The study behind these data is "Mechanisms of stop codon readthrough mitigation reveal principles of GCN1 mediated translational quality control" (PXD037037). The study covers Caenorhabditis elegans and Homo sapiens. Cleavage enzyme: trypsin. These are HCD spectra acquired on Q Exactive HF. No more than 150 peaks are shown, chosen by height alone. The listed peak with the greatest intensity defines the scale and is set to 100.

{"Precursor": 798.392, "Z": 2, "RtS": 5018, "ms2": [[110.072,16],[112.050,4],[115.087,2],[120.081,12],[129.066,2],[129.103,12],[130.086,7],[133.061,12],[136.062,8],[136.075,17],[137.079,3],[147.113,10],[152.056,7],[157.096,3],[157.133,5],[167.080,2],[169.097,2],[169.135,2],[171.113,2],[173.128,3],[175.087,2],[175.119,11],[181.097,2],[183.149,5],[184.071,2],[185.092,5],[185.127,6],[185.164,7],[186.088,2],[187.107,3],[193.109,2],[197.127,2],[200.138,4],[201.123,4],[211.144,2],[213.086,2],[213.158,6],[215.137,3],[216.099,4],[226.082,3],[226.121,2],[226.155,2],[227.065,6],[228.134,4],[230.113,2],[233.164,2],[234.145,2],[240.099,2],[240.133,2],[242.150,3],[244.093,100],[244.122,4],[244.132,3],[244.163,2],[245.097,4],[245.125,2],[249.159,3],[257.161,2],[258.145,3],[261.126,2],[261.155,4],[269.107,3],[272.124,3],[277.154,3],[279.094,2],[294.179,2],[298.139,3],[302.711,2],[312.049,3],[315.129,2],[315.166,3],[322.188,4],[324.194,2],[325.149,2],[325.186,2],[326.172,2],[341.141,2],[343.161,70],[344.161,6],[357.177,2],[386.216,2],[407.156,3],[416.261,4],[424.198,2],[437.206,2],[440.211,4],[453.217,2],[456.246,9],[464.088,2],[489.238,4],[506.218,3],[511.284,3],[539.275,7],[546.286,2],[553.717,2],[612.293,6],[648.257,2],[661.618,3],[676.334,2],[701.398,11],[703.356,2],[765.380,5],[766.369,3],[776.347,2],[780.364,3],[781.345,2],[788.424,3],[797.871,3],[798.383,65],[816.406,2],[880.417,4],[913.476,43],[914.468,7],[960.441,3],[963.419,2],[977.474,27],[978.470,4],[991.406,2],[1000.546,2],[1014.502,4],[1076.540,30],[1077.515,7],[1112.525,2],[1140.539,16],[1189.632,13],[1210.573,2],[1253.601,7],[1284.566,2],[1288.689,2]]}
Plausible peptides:
#1 DQVIYPDTTIQM(ox)R 0.99
Mods: oxidation on M12
Intensity explained: 51%
Cleavages seen: 6 of 12
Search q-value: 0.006
Protein match: ABC transporter domain-containing protein (pmp-4, O45730)
Species: Caenorhabditis elegans
Precursor neutral mass: 1594.769 Da
Fragment matches:
- 244.093: b2
- 343.161: b3
- 913.476: y8-CH4SO
- 1076.540: y9-CH4SO
- 977.474: y8
- 136.075: Imm-Y
- 1140.539: y9
- 175.119: y1
- 701.398: y6-CH4SO
- 456.246: b4
- 185.164: int VI-CO
- 344.161: b3 13C
- 213.158: int VI
- 227.065: b2-NH3
- 185.092: int PD-CO
- 978.470: y8 13C
- 228.134: int QV
- 200.138: int QV-CO
- 489.238: y8^2+
- 216.099: a2
- 880.417: y7
- 315.166: a3
- 226.082: b2-H2O
- 249.159: int IY-CO
- 960.441: y8-NH3
- 277.154: int IY
- 242.150: int IQ
- 215.137: int TI
- 137.079: Imm-Y 13C
- 213.086: int PD
- 325.149: b3-H2O
- 197.127: int TI-H2O
- 386.216: y3-CH4SO
- 1288.689: y11-CH4SO